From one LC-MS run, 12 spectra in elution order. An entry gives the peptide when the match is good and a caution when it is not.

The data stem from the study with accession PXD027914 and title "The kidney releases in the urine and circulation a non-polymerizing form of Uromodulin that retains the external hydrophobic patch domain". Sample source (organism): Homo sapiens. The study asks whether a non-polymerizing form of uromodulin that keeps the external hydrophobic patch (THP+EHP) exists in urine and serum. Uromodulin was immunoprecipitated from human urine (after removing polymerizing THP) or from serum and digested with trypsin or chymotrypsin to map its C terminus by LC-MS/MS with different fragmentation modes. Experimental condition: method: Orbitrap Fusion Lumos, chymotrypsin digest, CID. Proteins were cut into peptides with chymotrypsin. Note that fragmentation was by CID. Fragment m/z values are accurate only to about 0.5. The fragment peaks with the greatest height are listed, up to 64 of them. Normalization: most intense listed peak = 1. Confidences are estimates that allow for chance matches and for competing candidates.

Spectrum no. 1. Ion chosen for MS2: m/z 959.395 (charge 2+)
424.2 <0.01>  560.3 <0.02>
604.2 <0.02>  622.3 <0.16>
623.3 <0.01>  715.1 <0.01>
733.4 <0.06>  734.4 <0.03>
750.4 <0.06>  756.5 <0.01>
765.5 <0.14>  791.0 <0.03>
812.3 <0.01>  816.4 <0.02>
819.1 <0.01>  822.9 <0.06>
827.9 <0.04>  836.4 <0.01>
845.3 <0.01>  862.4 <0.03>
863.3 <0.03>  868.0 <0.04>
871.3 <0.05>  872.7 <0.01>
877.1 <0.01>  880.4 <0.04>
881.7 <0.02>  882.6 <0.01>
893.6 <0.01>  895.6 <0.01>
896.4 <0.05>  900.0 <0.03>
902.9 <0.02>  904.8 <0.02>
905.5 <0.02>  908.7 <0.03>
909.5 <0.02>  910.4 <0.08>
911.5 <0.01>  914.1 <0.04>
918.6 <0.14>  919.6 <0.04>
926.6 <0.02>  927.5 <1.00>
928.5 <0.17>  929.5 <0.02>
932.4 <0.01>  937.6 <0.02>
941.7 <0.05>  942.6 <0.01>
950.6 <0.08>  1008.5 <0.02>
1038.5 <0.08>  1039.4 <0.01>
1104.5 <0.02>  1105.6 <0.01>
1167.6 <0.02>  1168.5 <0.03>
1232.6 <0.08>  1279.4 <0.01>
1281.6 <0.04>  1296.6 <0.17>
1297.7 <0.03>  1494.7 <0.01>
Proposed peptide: LC(cam)DTM(ox)NEKC(cam)KPTC(cam)SGT
Confidence: 99%
Marked peaks:
y4+: 424.2
y6-H2O+: 604.2
y6+: 622.3
y6+ M+1: 623.3
y7+: 750.4
y13++: 765.5
y14++: 822.9
b13++: 827.9
b7-H2O+: 862.4
b7+: 880.4
y15++: 902.9
y8+: 910.4
y8+ M+1: 911.5
precursor-H2O++: 950.6
b8+: 1008.5
y9+: 1038.5
y9+ M+1: 1039.4
y10+: 1167.6
b9+: 1168.5
y11+: 1281.6
b10+: 1296.6
b10+ M+1: 1297.7
b12+: 1494.7

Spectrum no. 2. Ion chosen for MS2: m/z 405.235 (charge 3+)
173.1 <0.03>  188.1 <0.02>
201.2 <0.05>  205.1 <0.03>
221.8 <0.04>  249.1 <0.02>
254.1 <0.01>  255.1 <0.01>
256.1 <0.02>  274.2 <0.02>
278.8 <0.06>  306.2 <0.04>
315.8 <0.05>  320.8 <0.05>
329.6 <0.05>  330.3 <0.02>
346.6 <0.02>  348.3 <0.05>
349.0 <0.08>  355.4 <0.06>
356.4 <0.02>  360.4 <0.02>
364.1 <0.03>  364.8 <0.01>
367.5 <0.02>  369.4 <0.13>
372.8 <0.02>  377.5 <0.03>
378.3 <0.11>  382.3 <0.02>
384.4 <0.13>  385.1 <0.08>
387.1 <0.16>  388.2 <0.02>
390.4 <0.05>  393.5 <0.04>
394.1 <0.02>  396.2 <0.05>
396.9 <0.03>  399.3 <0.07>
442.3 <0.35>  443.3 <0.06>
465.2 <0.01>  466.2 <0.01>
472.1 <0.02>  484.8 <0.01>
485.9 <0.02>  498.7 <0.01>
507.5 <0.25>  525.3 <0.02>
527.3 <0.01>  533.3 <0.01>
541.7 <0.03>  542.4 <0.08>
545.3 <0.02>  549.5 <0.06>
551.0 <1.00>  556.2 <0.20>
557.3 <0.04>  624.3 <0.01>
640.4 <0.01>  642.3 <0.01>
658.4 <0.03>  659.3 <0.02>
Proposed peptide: ISKN(deam)LTNPRGL
Confidence: 65%
Other possibilities: ISKNLTN(deam)PRGL, 30%
These differ only in where the modification sits.
Marked peaks (top candidate):
b2+: 201.2
y5++: 278.8
b7++: 387.1
y4+: 442.3
y9++: 507.5
y10++: 551.0
b6+: 658.4

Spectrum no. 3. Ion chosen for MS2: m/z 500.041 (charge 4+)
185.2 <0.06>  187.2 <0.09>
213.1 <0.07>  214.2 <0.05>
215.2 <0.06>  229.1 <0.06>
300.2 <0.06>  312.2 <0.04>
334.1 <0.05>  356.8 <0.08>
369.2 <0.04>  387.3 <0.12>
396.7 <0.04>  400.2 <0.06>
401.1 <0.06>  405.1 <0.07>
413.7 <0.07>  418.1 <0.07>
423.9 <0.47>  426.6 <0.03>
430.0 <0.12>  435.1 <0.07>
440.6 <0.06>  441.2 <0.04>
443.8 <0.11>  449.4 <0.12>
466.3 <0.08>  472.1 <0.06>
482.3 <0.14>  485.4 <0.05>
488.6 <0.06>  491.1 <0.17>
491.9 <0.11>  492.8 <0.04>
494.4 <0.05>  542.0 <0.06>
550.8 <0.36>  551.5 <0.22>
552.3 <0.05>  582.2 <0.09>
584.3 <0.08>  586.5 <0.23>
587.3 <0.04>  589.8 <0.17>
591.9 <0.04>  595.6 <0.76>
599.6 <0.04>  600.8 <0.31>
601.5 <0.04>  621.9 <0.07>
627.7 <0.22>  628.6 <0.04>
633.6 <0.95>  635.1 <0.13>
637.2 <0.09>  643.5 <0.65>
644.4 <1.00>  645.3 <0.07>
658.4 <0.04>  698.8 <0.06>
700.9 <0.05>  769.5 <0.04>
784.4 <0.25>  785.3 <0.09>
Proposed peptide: VNKEIQNAVN(deam)GVKQIKTL
Confidence: 98%
Marked peaks:
y2-H2O+: 215.2
y8++: 443.8
b8++: 449.4
b13+++ or y13-H2O+++: 466.3
y10++: 550.8
y11++: 586.5
y16+++: 595.6
y17+++: 633.6
y12++: 643.5

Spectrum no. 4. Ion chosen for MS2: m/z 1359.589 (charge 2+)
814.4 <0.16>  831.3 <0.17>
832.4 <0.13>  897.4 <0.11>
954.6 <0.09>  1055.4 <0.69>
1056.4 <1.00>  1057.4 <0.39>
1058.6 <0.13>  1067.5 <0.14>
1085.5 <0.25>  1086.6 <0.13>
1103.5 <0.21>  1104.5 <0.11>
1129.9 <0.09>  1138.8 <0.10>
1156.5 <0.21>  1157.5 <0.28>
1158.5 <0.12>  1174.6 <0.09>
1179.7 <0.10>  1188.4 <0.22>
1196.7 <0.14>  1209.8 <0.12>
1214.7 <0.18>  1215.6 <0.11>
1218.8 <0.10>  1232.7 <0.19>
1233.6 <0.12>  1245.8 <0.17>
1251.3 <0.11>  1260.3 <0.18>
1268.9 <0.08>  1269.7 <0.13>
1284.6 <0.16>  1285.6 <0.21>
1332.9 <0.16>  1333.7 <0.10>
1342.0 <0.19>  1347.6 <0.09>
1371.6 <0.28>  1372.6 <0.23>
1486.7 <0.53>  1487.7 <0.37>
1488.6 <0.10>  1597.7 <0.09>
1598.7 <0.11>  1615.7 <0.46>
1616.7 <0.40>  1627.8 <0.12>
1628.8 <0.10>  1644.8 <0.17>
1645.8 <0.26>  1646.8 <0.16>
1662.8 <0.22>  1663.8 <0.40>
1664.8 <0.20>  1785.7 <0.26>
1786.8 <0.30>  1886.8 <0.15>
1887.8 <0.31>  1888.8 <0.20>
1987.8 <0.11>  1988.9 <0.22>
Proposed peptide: EVDGTTQTTGIEN(deam)SKTPQNSADC(cam)TY
Confidence: 75%
Other possibilities: EVDGTTQTTGIENSKTPQN(deam)SADC(cam)TY, 20%
These differ only in where the modification sits.
Marked peaks (top candidate):
b8-H2O+: 814.4
b8+: 832.4
y9+: 1055.4
b11-H2O+: 1085.5
b11+: 1103.5
b11+ M+1: 1104.5
y10+: 1156.5
b12-H2O+: 1214.7
b12-H2O+ M+1: 1215.6
b12+: 1232.7
b12+ M+1: 1233.6
y23++: 1245.8
y11+: 1284.6
b13+: 1347.6
y12+: 1371.6
y12+ M+1: 1372.6
y13+: 1486.7
y13+ M+1: 1487.7
y14-H2O+: 1597.7
y14-NH3+: 1598.7
y14+: 1615.7
y14+ M+1: 1616.7
b16-H2O+: 1645.8
b16+: 1663.8
b16+ M+1: 1664.8
y16+: 1785.7
y16+ M+1: 1786.8
y17+: 1886.8
y18+: 1987.8

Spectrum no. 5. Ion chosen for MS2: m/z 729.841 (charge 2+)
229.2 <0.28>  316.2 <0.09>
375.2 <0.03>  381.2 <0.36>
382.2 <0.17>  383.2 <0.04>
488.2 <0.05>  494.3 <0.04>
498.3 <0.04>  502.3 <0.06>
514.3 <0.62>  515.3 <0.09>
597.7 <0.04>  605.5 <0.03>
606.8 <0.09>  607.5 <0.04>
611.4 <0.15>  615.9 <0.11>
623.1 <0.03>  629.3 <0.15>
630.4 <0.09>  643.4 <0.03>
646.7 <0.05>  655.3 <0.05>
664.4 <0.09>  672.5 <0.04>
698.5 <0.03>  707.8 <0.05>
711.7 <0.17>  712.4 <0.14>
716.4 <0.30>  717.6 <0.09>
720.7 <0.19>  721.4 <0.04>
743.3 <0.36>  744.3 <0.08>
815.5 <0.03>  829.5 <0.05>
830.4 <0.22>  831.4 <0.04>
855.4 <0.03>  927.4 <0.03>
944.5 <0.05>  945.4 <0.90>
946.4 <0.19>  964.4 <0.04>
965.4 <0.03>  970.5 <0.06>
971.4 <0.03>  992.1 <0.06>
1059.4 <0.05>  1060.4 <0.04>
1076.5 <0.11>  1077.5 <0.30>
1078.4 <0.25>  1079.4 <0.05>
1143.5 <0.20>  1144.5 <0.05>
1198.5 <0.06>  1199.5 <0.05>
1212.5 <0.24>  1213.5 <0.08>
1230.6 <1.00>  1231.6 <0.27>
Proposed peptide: N(deam)NREN(deam)ISDPTSPL
Confidence: 55%
Other possibilities: NN(deam)REN(deam)ISDPTSPL, 35%; N(deam)N(deam)RENISDPTSPL, 10%
These differ only in where the modification sits.
Marked peaks (top candidate):
y2+: 229.2
y3+: 316.2
b4-NH3+: 498.3
y5+: 514.3
b4+: 515.3
y6-H2O+: 611.4
y6+: 629.3
b12++: 664.4
y12++: 672.5
y7+: 716.4
y7+ M+1: 717.6
precursor-H2O++: 720.7
b6+: 743.3
b6+ M+1: 744.3
y8+: 829.5
b7+: 830.4
b7+ M+1: 831.4
y9+: 944.5
b8+: 945.4
b8+ M+1: 946.4
b10+: 1143.5
b10+ M+1: 1144.5
b11-H2O+: 1212.5
b11+: 1230.6
b11+ M+1: 1231.6

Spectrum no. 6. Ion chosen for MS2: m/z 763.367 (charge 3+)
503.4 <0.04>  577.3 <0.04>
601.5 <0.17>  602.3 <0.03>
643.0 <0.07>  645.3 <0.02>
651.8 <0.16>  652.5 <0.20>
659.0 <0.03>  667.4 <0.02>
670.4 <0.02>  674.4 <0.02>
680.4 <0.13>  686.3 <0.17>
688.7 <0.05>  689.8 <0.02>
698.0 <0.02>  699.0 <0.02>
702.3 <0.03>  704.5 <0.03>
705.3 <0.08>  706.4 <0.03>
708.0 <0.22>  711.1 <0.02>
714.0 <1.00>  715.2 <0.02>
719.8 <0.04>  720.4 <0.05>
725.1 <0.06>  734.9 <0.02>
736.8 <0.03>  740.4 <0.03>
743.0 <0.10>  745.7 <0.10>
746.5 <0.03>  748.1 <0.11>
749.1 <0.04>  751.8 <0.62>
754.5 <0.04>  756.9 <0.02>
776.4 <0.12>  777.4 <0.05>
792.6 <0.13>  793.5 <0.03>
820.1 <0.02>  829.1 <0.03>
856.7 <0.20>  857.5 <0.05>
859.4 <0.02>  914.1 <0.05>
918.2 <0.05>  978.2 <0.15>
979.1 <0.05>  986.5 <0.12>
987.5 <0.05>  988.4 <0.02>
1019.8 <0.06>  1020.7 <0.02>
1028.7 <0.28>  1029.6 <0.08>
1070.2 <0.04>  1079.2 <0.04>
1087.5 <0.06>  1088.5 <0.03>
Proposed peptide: QC(cam)M(ox)PVC(cam)GRPVTPIAQN(deam)QTTL
Confidence: 85%
Other possibilities: QC(cam)M(ox)PVC(cam)GRPVTPIAQNQ(deam)TTL, 5%
These differ only in where the modification sits.
Marked peaks (top candidate):
y5+: 577.3
b10++: 601.5
b11++: 651.8
y6+: 705.3
y6+ M+1: 706.4
y13++: 720.4
b13-H2O++: 748.1
b13++: 756.9
y7+: 776.4
y7+ M+1: 777.4
b14++: 792.6
y15++: 829.1
b15++: 856.7
b17++: 978.2
y9+: 986.5
b18++: 1028.7
y10+: 1087.5
y10+ M+1: 1088.5

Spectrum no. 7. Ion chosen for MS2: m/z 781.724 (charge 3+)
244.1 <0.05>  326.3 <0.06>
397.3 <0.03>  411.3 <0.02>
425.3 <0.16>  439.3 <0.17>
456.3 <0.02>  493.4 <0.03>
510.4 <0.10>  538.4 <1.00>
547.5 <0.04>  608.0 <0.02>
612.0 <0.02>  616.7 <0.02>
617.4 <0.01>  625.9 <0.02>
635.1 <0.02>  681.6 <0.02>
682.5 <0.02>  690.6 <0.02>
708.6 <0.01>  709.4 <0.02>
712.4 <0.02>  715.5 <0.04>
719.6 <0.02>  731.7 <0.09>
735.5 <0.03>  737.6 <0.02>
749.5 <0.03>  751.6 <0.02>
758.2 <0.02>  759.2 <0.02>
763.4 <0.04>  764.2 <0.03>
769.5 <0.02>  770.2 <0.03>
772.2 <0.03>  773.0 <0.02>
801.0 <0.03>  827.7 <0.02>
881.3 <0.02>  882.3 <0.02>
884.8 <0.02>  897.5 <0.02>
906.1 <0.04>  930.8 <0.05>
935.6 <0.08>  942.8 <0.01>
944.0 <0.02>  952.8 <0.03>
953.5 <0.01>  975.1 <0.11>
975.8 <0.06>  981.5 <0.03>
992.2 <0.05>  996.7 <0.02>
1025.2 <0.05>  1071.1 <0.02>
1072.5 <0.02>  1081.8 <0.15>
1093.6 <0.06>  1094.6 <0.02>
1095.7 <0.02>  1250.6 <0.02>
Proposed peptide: N(deam)SGTLTN(deam)GVRTFPSVRQSSGLY
Confidence: 95%
Marked peaks:
y4+: 439.3
b12++: 625.9
y13++: 749.5
y15++: 827.7
y17++: 935.6
y18++: 992.2
b20++: 1025.2
y20++: 1071.1
b21++: 1081.8
y10+: 1093.6
y10+ M+1: 1094.6
b12+: 1250.6

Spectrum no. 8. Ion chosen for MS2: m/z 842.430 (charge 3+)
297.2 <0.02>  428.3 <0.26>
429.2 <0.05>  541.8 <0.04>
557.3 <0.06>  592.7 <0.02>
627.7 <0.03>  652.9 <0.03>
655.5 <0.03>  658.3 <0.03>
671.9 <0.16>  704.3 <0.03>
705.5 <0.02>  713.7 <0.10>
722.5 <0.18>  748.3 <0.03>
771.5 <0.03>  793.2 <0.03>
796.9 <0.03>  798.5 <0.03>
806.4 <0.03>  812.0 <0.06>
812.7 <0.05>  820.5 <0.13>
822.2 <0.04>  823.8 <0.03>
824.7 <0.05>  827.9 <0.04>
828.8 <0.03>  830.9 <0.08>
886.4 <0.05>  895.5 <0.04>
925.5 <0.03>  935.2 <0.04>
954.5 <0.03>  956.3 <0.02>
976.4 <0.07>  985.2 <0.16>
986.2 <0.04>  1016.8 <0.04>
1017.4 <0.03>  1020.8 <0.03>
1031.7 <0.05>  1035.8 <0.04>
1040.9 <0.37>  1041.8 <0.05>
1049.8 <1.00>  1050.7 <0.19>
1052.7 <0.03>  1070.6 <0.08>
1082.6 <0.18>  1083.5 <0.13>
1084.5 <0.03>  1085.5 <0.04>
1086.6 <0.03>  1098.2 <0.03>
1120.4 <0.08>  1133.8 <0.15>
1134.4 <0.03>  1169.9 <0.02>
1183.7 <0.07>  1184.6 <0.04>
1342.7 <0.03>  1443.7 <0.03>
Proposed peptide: RADGTVN(deam)QIEGEATPVN(deam)LTEPAKL
Confidence: 70%
Other possibilities: RADGTVNQ(deam)IEGEATPVN(deam)LTEPAKL, 15%
These differ only in where the modification sits.
Marked peaks (top candidate):
y4+: 428.3
y4+ M+1: 429.2
y10++: 541.8
y5+: 557.3
y6+: 658.3
b13++: 671.9
b14-H2O++ or b14-NH3++: 713.7
b14++: 722.5
y7+: 771.5
b16++: 820.5
y8+: 886.4
b19++: 985.2
b20-H2O++ or b20-NH3++: 1040.9
b20++: 1049.8
y10+: 1082.6
y10+ M+1: 1083.5
b10+: 1085.5
b10+ M+1: 1086.6
b21++: 1098.2
b22++: 1133.8
y11+: 1183.7
y11+ M+1: 1184.6
b13+: 1342.7
b14+: 1443.7

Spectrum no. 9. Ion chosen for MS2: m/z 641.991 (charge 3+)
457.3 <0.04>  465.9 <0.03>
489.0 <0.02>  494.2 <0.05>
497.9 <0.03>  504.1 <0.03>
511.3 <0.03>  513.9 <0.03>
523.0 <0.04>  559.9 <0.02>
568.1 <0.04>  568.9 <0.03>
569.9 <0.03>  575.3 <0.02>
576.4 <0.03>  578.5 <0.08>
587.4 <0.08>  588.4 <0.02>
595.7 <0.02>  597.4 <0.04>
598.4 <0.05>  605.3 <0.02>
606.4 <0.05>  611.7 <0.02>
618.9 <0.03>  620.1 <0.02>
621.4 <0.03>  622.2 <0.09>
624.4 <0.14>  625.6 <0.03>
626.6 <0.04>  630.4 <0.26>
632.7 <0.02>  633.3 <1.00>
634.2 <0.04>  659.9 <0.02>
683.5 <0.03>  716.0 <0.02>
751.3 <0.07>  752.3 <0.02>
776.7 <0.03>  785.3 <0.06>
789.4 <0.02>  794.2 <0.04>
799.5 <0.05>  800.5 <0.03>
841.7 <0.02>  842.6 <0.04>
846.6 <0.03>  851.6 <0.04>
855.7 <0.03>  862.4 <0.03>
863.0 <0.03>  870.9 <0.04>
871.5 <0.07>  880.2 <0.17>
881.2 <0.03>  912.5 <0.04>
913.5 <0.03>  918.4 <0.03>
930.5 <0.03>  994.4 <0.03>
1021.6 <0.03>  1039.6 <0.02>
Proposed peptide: EILHLPNLNEEQRN(deam)GF
Confidence: 95%
Marked peaks:
y4+: 494.2
b5+: 606.4
y5+: 622.2
y6+: 751.3
y6+ M+1: 752.3
y7+ or b15++: 880.2
b8+: 930.5
y8+: 994.4

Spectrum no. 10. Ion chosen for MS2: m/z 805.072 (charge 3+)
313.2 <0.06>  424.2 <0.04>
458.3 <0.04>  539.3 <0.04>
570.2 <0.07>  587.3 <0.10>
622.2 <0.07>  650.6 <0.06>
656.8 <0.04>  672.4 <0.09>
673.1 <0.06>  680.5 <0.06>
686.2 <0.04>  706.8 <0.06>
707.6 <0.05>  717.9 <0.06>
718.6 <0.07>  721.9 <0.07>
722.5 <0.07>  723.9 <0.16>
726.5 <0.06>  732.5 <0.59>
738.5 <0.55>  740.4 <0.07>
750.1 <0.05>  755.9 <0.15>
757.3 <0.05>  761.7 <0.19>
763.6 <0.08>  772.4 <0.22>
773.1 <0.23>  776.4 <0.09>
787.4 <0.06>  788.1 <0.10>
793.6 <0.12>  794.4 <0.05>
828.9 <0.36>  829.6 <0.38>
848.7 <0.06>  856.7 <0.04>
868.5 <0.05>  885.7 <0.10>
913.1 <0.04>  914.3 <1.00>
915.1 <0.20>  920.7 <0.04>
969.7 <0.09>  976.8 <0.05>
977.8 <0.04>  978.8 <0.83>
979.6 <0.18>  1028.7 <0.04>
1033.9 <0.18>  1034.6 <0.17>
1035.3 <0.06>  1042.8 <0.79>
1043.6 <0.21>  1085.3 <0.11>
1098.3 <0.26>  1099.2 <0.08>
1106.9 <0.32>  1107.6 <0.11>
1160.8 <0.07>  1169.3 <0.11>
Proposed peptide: SNQQEGIITVTDMKGNN(deam)SHILL
Confidence: 55%
Other possibilities: SNQQEGIITVTDMKGN(deam)NSHILL, 40%
These differ only in where the modification sits.
Marked peaks (top candidate):
b4+: 458.3
b5-NH3+: 570.2
b5+: 587.3
y12++: 672.4
y13++: 721.9
b20+++: 723.9
y20+++: 738.5
b7-NH3+: 740.4
b7+: 757.3
b21+++: 761.7
y14-H2O++: 763.6
y14++: 772.4
y21+++: 776.4
y15++: 828.9
y8+: 868.5
y16++: 885.7
y17++: 914.3
y18-H2O++: 969.7
y18++: 978.8
b19++: 1028.7
y19++: 1042.8
b20++: 1085.3
y20++: 1106.9

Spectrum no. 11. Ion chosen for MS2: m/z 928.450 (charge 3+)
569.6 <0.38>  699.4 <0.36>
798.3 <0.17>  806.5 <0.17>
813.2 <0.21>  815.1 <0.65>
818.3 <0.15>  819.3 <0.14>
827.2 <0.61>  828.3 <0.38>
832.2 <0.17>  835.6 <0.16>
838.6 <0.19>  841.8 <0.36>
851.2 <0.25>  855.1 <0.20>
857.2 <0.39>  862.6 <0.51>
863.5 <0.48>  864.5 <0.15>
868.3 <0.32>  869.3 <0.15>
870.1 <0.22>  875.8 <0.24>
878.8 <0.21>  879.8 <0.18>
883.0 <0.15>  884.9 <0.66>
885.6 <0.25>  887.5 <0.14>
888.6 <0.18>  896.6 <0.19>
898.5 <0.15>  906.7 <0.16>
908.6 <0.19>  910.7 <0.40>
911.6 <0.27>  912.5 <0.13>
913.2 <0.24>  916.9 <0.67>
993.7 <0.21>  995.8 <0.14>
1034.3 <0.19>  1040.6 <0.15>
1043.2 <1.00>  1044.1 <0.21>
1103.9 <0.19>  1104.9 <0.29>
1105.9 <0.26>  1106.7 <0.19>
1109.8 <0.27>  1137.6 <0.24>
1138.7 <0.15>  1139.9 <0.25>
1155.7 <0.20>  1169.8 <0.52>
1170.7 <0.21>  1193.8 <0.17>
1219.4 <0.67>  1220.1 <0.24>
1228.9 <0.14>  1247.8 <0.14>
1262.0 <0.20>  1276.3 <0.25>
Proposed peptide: IRGSEDGCPNNELENPPYVPGVVGGTL
Confidence: 90%
Marked peaks:
y8+: 699.4
y9+: 798.3
b15++: 815.1
b8+: 818.3
b18++: 993.7
y11-H2O+: 1040.6
b19++: 1043.2
y12-H2O+: 1137.6
y12-H2O+ M+1: 1138.7
y12+: 1155.7
b22++: 1169.8
b23++: 1219.4
b24++: 1247.8
b25++: 1276.3

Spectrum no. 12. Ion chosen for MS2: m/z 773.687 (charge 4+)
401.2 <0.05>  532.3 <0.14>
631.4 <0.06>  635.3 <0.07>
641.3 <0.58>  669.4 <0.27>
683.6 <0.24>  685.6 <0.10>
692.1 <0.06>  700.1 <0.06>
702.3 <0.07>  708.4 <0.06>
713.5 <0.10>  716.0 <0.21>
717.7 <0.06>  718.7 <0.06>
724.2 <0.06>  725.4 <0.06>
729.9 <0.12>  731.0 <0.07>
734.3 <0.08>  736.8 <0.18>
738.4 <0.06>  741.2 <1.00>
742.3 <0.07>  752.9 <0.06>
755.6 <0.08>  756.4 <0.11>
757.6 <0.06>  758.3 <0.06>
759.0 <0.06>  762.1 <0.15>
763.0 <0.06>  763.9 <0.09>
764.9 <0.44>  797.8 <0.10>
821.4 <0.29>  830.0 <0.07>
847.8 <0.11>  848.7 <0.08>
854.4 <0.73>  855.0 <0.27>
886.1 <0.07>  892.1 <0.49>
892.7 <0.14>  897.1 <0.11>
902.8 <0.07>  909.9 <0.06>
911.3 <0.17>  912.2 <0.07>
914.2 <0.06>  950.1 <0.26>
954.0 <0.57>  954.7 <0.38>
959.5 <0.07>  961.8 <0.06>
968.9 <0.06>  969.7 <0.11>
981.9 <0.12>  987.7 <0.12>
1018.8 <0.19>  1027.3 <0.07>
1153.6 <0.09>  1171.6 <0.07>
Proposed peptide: RTTVEIKIIEGEPNLKVPGN(deam)VTAVLGETL
Confidence: 60%
Other possibilities: RTTVEIKIIEGEPN(deam)LKVPGNVTAVLGETL, 25%
These differ only in where the modification sits.
Marked peaks (top candidate):
y4-H2O+: 401.2
y5+: 532.3
y6+: 631.4
b17+++: 641.3
b12++: 685.6
y14++: 700.1
y7+: 702.3
b13++: 734.3
y15++: 756.4
b21+++: 763.9
b22+++: 797.8
b23+++: 821.4
b15++: 847.8
b24+++: 854.4
b25+++: 892.1
b27+++: 954.0
b28+++: 987.7
y12-H2O+: 1153.6
y12+: 1171.6